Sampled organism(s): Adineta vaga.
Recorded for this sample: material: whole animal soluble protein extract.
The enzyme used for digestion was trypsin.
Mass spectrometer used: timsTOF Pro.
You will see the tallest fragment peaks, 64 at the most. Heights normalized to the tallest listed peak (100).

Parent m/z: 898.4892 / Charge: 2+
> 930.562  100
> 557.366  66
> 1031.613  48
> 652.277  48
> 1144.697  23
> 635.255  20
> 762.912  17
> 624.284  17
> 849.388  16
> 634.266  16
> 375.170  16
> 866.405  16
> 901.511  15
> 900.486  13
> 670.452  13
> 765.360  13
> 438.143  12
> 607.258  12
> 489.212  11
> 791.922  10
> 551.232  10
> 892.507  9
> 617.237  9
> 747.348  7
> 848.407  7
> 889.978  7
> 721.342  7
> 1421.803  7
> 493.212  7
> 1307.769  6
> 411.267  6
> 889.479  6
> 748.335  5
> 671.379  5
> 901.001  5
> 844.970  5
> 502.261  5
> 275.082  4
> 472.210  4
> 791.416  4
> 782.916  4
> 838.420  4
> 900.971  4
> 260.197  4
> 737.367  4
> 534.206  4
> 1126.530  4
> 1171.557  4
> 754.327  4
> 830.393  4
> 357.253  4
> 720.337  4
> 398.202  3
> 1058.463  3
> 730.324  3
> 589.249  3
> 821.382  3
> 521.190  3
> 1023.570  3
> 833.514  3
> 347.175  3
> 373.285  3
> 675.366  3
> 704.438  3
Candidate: TLC(+57.02)NYLTPYLPSIIK, probability 0.99
Modifications: carbamidomethylation on C3; Chemical formula: C84H134N18O23S; Calculated monoisotopic mass: 1794.9590 Da; Error: +2.7 ppm; Explained intensity: 74%; Bonds covered: 11 of 14; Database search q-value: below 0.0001; Neutral mass: 1794.964 Da; Order not fixed by the main ion series: T1-L2, P11-S12, I14-K15
Peak assignments: 260.197 y2; 373.285 y3; 557.366 y5; 670.452 y6; 833.514 y7; 930.562 y8; 1031.613 y9; 1144.697 y10; 1307.769 y11; 1421.803 y12; 791.416 y13^2+; 375.170 b3; 489.212 b4; 652.277 b5; 765.360 b6; 866.405 b7; 1126.530 b9; 782.916 y13-NH3^2+; 634.266 b5-H2O; 635.255 b5-NH3; 747.348 b6-H2O; 748.335 b6-NH3; 848.407 b7-H2O; 849.388 b7-NH3; 347.175 a3; 624.284 a5; 737.367 a6; 889.479 p-H2O^2+; 889.978 p-NH3^2+; 275.082 C(+57.02)N internal; 438.143 C(+57.02)NY internal; 551.232 LC(+57.02)NY internal; 671.379 PYLPSI internal